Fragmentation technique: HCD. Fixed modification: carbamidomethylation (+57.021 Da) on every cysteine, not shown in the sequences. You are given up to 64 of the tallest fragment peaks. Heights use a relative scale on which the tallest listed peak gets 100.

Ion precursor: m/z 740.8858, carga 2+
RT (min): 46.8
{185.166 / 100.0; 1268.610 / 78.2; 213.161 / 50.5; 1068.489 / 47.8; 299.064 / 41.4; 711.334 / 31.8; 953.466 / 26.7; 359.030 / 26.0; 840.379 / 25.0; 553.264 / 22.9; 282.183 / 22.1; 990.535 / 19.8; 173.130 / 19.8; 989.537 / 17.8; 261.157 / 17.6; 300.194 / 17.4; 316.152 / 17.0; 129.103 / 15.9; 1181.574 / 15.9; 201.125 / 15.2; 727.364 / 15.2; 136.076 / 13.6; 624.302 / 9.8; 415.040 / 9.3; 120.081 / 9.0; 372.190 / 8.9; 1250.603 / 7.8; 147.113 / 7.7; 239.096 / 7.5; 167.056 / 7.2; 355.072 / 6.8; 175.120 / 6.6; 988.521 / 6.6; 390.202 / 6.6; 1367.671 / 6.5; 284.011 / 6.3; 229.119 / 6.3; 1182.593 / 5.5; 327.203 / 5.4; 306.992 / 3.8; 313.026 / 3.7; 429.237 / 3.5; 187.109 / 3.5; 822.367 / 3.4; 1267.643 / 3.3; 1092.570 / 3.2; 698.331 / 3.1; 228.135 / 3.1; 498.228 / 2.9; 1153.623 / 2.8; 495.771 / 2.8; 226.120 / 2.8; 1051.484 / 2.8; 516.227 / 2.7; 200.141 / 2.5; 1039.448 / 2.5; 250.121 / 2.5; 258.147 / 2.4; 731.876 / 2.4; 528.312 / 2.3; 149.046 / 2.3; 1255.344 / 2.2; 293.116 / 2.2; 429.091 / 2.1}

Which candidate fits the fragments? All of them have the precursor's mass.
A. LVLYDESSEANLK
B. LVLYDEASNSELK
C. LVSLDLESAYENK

C, namely LVSLDLESAYENK. A count of matched b and y ions gives 4 for A, 4 for B and 14 for C.

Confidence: almost certain
Assignments: 129.103 (y1-H2O) | 136.076 (immonium Y) | 147.113 (y1) | 173.130 (internal SL-CO) | 185.166 (a2) | 187.109 (internal VS) | 201.125 (internal SL) | 213.161 (b2) | 229.119 (internal LD) | 261.157 (y2) | 282.183 (b3-H2O) | 293.116 (internal YE) | 300.194 (b3) | 316.152 (internal SLD) | 372.190 (y3-H2O) | 390.202 (y3) | 429.237 (internal SLDL) | 553.264 (y4) | 624.302 (y5) | 711.334 (y6) | 731.876 (precursor-H2O++) | 822.367 (y7-H2O) | 840.379 (y7) | 953.466 (y8) | 1068.489 (y9) | 1181.574 (y10) | 1250.603 (y11-H2O) | 1268.610 (y11) | 1367.671 (y12)